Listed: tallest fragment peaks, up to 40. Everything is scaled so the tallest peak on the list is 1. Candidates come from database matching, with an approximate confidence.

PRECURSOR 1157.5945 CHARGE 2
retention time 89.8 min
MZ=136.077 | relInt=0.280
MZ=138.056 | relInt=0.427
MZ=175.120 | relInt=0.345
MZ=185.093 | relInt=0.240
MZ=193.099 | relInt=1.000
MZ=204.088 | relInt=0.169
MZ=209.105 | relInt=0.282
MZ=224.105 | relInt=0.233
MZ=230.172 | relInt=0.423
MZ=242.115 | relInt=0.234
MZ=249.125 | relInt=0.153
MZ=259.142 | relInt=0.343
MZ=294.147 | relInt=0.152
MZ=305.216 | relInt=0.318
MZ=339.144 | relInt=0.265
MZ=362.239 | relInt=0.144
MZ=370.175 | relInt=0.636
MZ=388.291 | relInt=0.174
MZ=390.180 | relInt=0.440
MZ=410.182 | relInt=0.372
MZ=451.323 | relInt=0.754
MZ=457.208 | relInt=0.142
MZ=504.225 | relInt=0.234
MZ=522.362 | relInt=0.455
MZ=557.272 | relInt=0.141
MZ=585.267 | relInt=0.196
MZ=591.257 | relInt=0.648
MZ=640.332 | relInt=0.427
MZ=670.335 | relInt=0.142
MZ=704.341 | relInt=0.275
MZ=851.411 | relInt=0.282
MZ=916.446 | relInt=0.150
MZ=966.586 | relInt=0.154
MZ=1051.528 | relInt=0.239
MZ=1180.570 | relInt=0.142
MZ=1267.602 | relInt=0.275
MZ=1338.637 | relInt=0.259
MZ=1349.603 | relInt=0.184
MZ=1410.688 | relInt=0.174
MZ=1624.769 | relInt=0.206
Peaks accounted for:
| m/z | ion |
|---|---|
| 451.323 | y1 |
| 522.362 | y2 |
| 966.586 | y6 |
| 362.239 | b1 |
| 640.332 | b3 |
| 916.446 | b5 |
| 136.077 | imm(Y) |
| 305.216 | intact tag |
Assignment: [+304.2071]-GYDFESETDTETIAK[+304.2071]
Match confidence: 0.90
Other contenders: none
Chemical formula: C89[13C]14H158N18[15N]4O37
Precursor error: +10.2 ppm
Backbone bonds with an ion: 6 of 14
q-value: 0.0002
From protein: Glutamine--fructose-6-phosphate aminotransferase [isomerizing] 1 (Gfpt1, P47856)
Organism: Mus musculus
Precursor neutral mass: 2313.174 Da
Residues the ladder does not order: Y2-D3, F4-E5, S6-D9, T10-I13

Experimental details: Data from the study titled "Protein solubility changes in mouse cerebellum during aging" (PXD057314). Source organism: Mus musculus. Sample conditions: run type: fraction series; material: cerebellum; fraction: 42. Proteins were cut into peptides with trypsin. Setup: Orbitrap Exploris 480, HCD.